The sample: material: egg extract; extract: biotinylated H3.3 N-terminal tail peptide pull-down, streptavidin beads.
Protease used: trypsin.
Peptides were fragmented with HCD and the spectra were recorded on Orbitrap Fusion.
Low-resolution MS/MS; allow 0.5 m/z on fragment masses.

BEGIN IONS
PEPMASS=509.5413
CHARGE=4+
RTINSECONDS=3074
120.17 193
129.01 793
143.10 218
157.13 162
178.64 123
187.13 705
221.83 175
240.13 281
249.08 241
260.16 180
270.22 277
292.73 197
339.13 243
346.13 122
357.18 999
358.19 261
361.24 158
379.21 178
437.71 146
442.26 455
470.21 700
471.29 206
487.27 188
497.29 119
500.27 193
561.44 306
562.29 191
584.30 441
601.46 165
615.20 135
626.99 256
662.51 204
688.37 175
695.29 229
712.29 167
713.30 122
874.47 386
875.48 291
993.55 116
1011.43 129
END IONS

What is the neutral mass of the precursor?
2034.136 Da, which is the difference m/z − 1.00728 multiplied by 4.

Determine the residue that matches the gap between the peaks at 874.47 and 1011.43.
The observed gap, 136.96, agrees with the residue mass of histidine (H), 137.06.

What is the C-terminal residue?
Residue: leucine or isoleucine (L/I).

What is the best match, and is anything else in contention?
RISINQALQHPFIQEKI
ID confidence: 99%

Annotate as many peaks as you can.
y2 260.16
y7 874.47
y7++ 437.71
y8 1011.43
y10++ 626.99
y11++ 662.51
b2 270.22
b3 357.18
b4 470.21
b5 584.30
b5++ 292.73
b6 712.29
y4-NH3 500.27
y8-H2O 993.55
y8-H2O++ 497.29
y9-H2O++ 561.44
b3-H2O 339.13
a1 129.01
y11+++ or a4 442.26
imm F 120.17
b3 isotope 358.19
b4 isotope 471.29

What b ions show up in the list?
b2, b3, b4, b5 and b6.

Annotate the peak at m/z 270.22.
The peak at m/z 270.22 comes from b2, that is, the first 2 residues (RI), charge 1+.

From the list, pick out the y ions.
y2, y7, y8, y10 and y11.